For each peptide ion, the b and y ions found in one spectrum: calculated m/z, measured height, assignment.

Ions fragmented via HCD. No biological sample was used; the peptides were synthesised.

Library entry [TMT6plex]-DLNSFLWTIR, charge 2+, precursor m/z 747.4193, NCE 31
175.119	100	y1
288.203	11	y2
345.197	67	b1
458.281	18	b2
572.324	20	b3
575.330	28	y4
659.356	22	b4
806.425	42	b5
919.509	83	b6
922.515	20	y7
1036.557	43	y8
1105.588	31	b7
1149.641	50	y9
1206.636	38	b8
1319.720	16	b9

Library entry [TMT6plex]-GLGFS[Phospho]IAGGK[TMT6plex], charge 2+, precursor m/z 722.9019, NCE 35
287.192	67	b1
376.276	45	y1
400.276	76	b2
433.297	31	y2
457.297	64	b3
490.319	90	y3
561.356	100	y4
604.366	59	b4
841.438	5	y6
955.485	4	b7
1045.528	6	y8

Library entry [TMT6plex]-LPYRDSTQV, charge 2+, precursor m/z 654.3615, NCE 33
118.086	1	y1
246.145	6	y2
343.254	100	b1
347.193	2	y3
380.239	7	b4++
437.753	46	b5++
440.307	1	b2
481.269	6	b6++
483.238	2	y8++
531.793	6	b7++
595.822	39	b8++
603.370	7	b3
705.353	2	y6
965.469	67	y8

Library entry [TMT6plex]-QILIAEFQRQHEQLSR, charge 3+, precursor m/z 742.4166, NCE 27
120.081	26	imm(F)
175.119	85	y1
262.151	13	y2
358.229	100	b1
375.235	13	y3
385.201	6	y6++
471.313	64	b2
503.294	55	y4
527.281	4	y8++
584.397	79	b3
591.310	11	y9++
632.336	23	y5
664.845	72	y10++
697.481	49	b4
728.927	17	b10++
764.884	26	y12++
768.518	36	b5
769.395	34	y6
797.457	26	b11++
821.426	21	y13++
861.978	43	b12++
877.968	47	y14++
897.561	47	b6
926.007	43	b13++
934.510	62	y15++
982.549	17	b14++
1026.065	49	b15++
1044.629	19	b7
1172.688	9	b8

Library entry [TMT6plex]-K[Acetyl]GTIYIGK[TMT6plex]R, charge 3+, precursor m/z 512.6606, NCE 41
175.119	85	y1
279.676	9	b3++
295.203	8	y3++
351.745	11	y4++
400.276	60	b1
457.297	25	b2
489.819	8	y6++
540.342	19	y7++
558.345	100	b3
568.853	37	y8++
589.398	12	y3
671.429	79	b4
702.482	13	y4
834.492	36	b5
865.546	14	y5
978.630	9	y6
1136.699	23	y8

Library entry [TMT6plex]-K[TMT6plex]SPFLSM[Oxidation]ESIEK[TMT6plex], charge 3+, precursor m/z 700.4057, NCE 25
337.734	25	b2++
376.276	50	y1
459.794	38	b4++
505.318	100	y2
516.336	75	b5++
559.852	62	b6++
618.402	50	y3
633.370	50	b7++
697.891	100	b8++
705.434	75	y4
741.407	75	b9++
797.949	50	b10++
834.477	50	y5
862.471	50	b11++
1031.665	25	b5
1068.544	25	y7